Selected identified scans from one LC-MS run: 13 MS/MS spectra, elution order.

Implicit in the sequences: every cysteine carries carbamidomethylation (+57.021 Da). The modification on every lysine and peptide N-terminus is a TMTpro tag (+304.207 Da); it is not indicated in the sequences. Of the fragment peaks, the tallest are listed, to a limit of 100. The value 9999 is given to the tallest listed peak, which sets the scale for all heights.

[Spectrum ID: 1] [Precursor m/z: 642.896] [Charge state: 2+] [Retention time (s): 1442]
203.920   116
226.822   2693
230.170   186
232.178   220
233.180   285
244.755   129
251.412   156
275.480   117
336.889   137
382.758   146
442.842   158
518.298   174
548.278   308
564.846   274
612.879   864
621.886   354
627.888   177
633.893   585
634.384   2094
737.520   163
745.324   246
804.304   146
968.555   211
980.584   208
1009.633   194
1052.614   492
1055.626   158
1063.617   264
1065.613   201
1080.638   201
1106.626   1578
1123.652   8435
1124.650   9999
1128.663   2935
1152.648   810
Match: KAGGSTR (high, 90%)
Marked peaks: 634.384: prec-NH3++; 633.893: prec-H2O++; 548.278: y6; 1009.633: b5; 737.520: b1

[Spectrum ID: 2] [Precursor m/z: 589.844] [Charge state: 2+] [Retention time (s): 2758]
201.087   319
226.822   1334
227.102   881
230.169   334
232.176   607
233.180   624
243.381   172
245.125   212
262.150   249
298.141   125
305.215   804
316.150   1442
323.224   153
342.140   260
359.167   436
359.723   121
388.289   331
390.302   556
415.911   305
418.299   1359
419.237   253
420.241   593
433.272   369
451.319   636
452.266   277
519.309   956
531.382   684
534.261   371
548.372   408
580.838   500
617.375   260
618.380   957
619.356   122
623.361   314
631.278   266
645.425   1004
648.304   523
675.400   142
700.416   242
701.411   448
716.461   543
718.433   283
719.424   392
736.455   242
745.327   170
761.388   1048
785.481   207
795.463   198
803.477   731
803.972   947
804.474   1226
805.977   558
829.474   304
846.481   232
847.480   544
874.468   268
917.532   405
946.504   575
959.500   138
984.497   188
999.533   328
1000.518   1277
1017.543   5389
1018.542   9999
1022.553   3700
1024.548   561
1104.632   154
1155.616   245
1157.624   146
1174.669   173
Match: LLNASNSR (very high, 99%)
Marked peaks: 418.299: b1; 761.388: y7; 645.425: b3; 305.215: intact tag; 531.382: b2; 390.302: a1; 716.461: b4; 648.304: y6; 580.838: prec-H2O++; 359.167: y3-NH3; 917.532: b6; 534.261: y5; 631.278: y6-NH3; 262.150: y2; 245.125: y2-NH3; 785.481: b5-H2O

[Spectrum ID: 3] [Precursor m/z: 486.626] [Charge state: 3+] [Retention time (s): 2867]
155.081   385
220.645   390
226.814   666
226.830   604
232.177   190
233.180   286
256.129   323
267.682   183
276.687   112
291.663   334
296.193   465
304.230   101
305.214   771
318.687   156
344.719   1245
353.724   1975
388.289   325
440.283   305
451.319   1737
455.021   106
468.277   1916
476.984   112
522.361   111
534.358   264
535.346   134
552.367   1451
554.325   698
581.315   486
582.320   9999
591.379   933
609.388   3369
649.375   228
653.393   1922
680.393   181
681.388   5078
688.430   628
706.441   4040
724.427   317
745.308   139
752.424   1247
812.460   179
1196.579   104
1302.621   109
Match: YNVAPGTK (very high, 99%)
Marked peaks: 582.320: b2; 681.388: b3; 706.441: y4; 609.388: y3; 353.724: y4++; 653.393: a3; 468.277: b1; 451.319: y1; 552.367: y2; 752.424: b4; 344.719: y4-H2O++; 591.379: y3-H2O; 305.214: intact tag; 554.325: a2; 688.430: y4-H2O; 296.193: y3-H2O++; 155.081: int PG; 256.129: int PGT; 724.427: a4; 440.283: a1; 534.358: y2-H2O; 267.682: y2-H2O++; 276.687: y2++

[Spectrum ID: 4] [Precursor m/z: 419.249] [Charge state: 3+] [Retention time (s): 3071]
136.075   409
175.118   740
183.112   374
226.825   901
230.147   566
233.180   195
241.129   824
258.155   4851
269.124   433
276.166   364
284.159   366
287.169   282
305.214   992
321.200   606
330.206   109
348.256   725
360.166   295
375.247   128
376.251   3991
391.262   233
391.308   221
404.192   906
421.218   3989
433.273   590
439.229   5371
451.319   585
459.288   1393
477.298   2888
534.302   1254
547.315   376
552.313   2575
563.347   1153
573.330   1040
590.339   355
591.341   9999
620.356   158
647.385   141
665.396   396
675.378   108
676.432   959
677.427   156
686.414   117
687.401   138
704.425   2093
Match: ATNLLYTR (very high, 99%)
Marked peaks: 591.341: b3; 439.229: y3; 258.155: y2-H2O; 376.251: b1; 421.218: y3-H2O; 477.298: b2; 552.313: y4; 704.425: b4; 459.288: b2-H2O; 534.302: y4-H2O; 563.347: a3; 573.330: b3-H2O; 305.214: intact tag; 676.432: a4; 175.118: y1; 348.256: a1; 136.075: immonium Y; 665.396: y5; 276.166: y2; 647.385: y5-H2O; 687.401: b4-NH3; 686.414: b4-H2O

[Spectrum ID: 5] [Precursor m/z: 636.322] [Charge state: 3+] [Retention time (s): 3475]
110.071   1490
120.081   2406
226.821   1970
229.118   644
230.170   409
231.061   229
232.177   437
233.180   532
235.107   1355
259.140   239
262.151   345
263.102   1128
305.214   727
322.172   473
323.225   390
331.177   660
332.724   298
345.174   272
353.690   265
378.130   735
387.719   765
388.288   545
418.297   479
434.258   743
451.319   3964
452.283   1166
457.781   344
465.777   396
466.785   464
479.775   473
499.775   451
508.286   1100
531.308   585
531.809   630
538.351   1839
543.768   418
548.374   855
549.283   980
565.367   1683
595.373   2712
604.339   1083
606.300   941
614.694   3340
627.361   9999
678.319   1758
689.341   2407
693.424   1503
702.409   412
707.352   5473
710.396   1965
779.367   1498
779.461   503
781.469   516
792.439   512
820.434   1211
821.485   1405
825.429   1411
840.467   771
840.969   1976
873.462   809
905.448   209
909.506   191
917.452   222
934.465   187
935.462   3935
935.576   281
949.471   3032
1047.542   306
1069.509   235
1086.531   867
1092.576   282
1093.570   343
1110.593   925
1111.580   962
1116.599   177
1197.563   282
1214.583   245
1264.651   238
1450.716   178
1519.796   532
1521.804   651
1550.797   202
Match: EDGTIDFDDGSK (very high, 99%)
Marked peaks: 707.352: b4; 451.319: y1; 935.462: b6; 595.373: y3; 689.341: b4-H2O; 120.081: immonium F; 710.396: y4; 538.351: y2; 825.429: y5; 820.434: b5; 549.283: b2; 606.300: b3; 434.258: b1; 378.130: int DFD; 305.214: intact tag; 792.439: a5; 1197.563: b8; 1069.509: y7-H2O; 917.452: b6-H2O
Looks chimeric with: FLQQHGITPNYER, 3+, precursor 636.34. Ions: 565.367: b2; 678.319: y5; 693.424: b3; 779.367: y6; 821.485: b4; 949.471: y8; 1086.531: y9; 1214.583: y10

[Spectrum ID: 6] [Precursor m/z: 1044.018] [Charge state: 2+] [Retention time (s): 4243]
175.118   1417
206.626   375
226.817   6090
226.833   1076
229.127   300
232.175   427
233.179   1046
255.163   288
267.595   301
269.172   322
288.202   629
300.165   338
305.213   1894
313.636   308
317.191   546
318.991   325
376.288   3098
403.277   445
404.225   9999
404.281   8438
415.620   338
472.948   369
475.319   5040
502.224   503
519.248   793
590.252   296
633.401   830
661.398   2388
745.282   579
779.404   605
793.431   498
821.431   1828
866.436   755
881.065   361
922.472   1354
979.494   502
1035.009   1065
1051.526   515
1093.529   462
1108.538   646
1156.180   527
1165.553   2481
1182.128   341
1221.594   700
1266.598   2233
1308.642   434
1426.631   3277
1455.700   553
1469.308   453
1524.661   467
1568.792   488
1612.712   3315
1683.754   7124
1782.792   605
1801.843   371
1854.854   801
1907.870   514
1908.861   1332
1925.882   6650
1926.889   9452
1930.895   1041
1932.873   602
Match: VAWCTGGGQSFIDSAAR (very high, 99%)
Marked peaks: 404.225: y4; 404.281: b1; 1683.754: y16; 475.319: b2; 1612.712: y15; 1426.631: y14; 376.288: a1; 1165.553: y12; 661.398: b3; 1266.598: y13; 305.213: intact tag; 821.431: b4; 175.118: y1; 922.472: b5; 1035.009: prec-H2O++; 633.401: a3; 519.248: y5; 866.436: y8; 1221.594: b9; 1108.538: y11; 779.404: y7; 1455.700: b11; 317.191: y3; 1051.526: y10; 502.224: y5-NH3; 979.494: b6; 793.431: a4; 1568.792: b12; 1093.529: b8; 1308.642: b10; 300.165: y3-NH3; 229.127: y2-NH3

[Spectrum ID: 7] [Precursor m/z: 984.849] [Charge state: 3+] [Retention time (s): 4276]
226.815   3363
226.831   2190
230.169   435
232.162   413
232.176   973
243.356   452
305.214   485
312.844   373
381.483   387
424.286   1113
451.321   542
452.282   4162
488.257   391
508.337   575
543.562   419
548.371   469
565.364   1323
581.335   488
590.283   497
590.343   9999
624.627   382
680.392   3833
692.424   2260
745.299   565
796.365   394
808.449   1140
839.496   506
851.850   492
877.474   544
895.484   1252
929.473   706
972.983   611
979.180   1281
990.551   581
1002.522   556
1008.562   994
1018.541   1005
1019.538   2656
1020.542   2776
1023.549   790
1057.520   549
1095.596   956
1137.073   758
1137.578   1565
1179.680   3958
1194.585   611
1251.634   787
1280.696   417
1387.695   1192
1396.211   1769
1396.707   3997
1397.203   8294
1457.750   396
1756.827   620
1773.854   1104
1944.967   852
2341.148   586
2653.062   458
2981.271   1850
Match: FIDQSISANTNYDPSRFPSGK (very high, 99%)
Marked peaks: 590.343: y8++; 452.282: b1; 1179.680: y8; 680.392: b3; 692.424: y4; 1137.578: y18++ M+1; 565.364: b2; 979.180: prec-NH3+++; 895.484: b5; 808.449: b4; 424.286: a1; 1773.854: b13; 1008.562: b6; 1095.596: b7; 1944.967: y15; 1137.073: y18++; 929.473: y14++; 1756.827: b13-NH3; 1194.585: y19++; 972.983: y15++; 2341.148: b18-NH3; 990.551: b6-H2O; 508.337: y2; 1057.520: b16++; 877.474: b5-H2O; 451.321: y1; 839.496: y5; 581.335: y8-H2O++; 305.214: intact tag; 1457.750: y10; 488.257: int PSRF

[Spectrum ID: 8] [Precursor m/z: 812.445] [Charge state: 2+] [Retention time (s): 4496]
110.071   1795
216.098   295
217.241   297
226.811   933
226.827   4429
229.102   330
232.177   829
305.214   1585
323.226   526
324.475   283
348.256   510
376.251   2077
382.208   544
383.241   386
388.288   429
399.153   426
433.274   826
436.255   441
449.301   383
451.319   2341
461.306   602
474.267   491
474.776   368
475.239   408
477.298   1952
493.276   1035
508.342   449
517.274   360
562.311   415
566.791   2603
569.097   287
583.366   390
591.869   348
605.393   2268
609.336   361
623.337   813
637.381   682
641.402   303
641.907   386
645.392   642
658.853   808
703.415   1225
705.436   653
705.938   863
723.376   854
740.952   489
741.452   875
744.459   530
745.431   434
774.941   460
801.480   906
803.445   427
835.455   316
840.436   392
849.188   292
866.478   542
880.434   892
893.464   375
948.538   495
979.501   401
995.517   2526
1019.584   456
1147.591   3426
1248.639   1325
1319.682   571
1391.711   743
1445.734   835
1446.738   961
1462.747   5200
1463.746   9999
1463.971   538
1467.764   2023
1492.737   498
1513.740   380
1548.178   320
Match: ATPAVGFAMGLER (very high, 99%)
Marked peaks: 1147.591: y11; 376.251: b1; 477.298: b2; 305.214: intact tag; 1248.639: y12; 801.480: b6; 880.434: y8; 645.392: b4; 744.459: b5; 348.256: a1; 948.538: b7; 474.267: y4; 1019.584: b8; 803.445: prec-H2O++; 979.501: y9; 449.301: a2
Looks chimeric with: GMPLYEHIAELNGTPGK, 3+, precursor 812.45. Ions: 451.319: y1; 493.276: b2; 508.342: y2; 605.393: y3; 703.415: b4; 866.478: b5; 995.517: b6; 1445.734: b10

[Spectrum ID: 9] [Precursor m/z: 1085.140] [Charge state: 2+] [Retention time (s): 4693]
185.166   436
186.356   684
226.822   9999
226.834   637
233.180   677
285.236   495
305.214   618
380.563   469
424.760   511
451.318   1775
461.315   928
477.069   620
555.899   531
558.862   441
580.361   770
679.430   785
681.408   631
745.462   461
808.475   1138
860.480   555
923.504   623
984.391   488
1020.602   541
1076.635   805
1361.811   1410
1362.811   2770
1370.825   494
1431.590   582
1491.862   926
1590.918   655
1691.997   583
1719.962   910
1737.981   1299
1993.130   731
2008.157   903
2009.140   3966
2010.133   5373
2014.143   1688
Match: RPYSVILLDEVEK (high, 85%) or RPYVSILLDEVEK (very low, 10%)
The order of two neighbouring residues is in doubt.
Marked peaks (first sequence): 451.318: y1; 1361.811: b9; 461.315: b1; 1076.635: prec-NH3++; 679.430: y3; 580.361: y2; 681.408: b9++; 923.504: y5; 305.214: intact tag

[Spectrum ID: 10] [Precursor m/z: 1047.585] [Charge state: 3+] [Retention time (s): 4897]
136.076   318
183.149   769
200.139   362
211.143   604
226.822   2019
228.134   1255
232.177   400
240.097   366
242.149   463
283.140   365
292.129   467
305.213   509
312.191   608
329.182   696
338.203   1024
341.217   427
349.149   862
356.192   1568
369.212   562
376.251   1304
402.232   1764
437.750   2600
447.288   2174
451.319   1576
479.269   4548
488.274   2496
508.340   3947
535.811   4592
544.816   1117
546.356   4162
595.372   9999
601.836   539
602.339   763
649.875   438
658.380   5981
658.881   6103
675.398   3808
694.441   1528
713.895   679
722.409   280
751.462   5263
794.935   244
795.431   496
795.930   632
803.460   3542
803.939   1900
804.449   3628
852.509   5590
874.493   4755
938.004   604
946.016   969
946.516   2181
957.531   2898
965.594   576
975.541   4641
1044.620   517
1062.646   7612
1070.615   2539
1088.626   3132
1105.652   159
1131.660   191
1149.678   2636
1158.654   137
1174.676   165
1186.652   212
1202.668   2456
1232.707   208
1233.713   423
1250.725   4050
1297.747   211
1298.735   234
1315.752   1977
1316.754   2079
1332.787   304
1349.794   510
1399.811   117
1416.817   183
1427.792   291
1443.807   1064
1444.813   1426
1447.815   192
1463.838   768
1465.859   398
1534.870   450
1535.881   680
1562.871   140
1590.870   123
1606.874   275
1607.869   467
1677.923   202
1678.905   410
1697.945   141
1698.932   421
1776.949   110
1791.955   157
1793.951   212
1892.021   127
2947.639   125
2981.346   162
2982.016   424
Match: AAVEQATINLQYANVTSPITGVSGK (very high, 99%)
Marked peaks: 595.372: y3; 1062.646: y8; 852.509: y6; 751.462: y5; 874.493: b6; 975.541: b7; 546.356: b3; 1250.725: y10; 508.340: y2; 675.398: b4; 803.460: b5; 1088.626: b8; 957.531: b7-H2O; 1149.678: y9; 1070.615: b8-H2O; 1202.668: b9; 447.288: b2; 1316.754: b10 M+1; 1315.752: b10; 451.319: y1; 356.192: int NLQ; 694.441: y4; 1444.813: b11 M+1; 376.251: b1; 228.134: int IN; 1443.807: b11; 349.149: int YAN; 183.149: int PI-CO; 1463.838: y12; 329.182: int TIN; 1535.881: y13 M+1; 312.191: int PIT; 211.143: int PI; 965.594: y7; 369.212: int PITG; 1349.794: y11; 305.213: intact tag; 292.129: int QY; 1607.869: b12 M+1; 242.149: int LQ; 1534.870: y13; 341.217: int INL; 200.139: int IN-CO; 136.076: immonium Y; 1606.874: b12; 1298.735: b10-NH3; 1297.747: b10-H2O; 1232.707: y10-H2O; 1677.923: b13; 1131.660: y9-H2O; 1174.676: a9; 1791.955: b14; 1697.945: y14

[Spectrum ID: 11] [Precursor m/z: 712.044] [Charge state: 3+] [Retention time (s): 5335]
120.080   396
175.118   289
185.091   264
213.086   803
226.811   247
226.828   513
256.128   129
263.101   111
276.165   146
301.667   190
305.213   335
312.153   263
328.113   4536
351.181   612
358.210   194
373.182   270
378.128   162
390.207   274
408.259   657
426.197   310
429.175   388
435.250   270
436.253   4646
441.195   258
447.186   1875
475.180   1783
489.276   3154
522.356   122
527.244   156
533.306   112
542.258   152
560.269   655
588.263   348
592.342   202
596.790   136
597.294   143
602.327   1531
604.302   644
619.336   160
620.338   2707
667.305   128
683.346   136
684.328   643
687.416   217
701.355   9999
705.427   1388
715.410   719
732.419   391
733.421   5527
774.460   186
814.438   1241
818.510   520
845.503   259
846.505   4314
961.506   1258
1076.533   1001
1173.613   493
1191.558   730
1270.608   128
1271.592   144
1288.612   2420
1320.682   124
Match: MPSLLPDDFIPDVNTR (very high, 99%)
Marked peaks: 701.355: y6; 733.421: b4; 436.253: b1; 328.113: int PDD; 846.505: b5; 489.276: y4; 620.338: b3; 1288.612: y11; 475.180: int PDDF; 602.327: b3-H2O; 705.427: a4; 961.506: y8; 814.438: y7; 1076.533: y9; 213.086: int PD; 1191.558: y10; 715.410: b4-H2O; 408.259: a1; 604.302: y5; 684.328: y6-NH3; 351.181: y6++; 818.510: a5; 1173.613: b8; 120.080: immonium F; 588.263: int PDDFI; 305.213: intact tag; 426.197: int PDVN; 175.118: y1; 390.207: y3; 373.182: y3-NH3; 185.091: int PS; 312.153: int PDV; 441.195: int LPDD; 592.342: a3; 358.210: int FIP; 378.128: int DDF; 527.244: int PDVNT; 276.165: y2; 1271.592: y11-NH3; 683.346: y6-H2O; 1270.608: y11-H2O; 1320.682: b9; 533.306: b2; 263.101: int DF

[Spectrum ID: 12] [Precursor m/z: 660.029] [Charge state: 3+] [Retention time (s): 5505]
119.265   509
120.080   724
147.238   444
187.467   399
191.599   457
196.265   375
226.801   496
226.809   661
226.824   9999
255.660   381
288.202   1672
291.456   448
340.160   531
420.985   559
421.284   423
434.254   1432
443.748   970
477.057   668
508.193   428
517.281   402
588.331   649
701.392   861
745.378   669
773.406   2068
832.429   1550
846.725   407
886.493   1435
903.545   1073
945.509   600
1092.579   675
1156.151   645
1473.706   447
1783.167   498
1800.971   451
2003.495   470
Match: EPGANLFLMAVQDIR (very high, 99%)
Marked peaks: 773.406: b5; 288.202: y2; 832.429: y7; 886.493: b6; 434.254: b1; 701.392: y6; 120.080: immonium F; 1092.579: y9; 588.331: b3; 945.509: y8; 340.160: int PGAN

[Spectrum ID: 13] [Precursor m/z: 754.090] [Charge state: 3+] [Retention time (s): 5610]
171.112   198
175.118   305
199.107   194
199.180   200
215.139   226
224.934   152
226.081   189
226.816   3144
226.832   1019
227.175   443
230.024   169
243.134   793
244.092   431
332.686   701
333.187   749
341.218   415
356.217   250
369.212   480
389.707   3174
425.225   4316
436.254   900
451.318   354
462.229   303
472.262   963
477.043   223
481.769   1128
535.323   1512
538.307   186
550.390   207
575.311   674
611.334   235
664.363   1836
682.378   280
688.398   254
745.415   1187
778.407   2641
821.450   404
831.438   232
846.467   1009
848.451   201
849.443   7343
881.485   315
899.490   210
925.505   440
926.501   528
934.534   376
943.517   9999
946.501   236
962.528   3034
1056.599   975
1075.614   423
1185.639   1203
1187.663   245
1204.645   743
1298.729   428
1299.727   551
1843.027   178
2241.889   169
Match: MVENALLEIPTGLIEASR (very high, 99%)
Marked peaks: 943.517: y9; 849.443: b5; 962.528: b6; 778.407: b4; 664.363: b3; 535.323: b2; 1185.639: y11; 745.415: y7; 846.467: y8; 1056.599: y10; 472.262: y9++; 436.254: b1; 243.134: int LE; 333.187: y3; 1204.645: b8; 575.311: y5; 1299.727: b9-H2O; 369.212: int IPTG; 227.175: int LL; 925.505: y9-H2O; 244.092: int EN; 1298.729: y12; 1075.614: b7; 821.450: a5; 934.534: a6; 175.118: y1; 462.229: y4; 688.398: y6; 356.217: int LLE; 611.334: int PTGLIE; 831.438: b5-H2O; 215.139: int LE-CO; 199.180: int LL-CO; 171.112: int GL; 199.107: int PT; 226.081: int EN-H2O

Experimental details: Protein digestion was performed with trypsin. The peptides were measured on Orbitrap Fusion Lumos.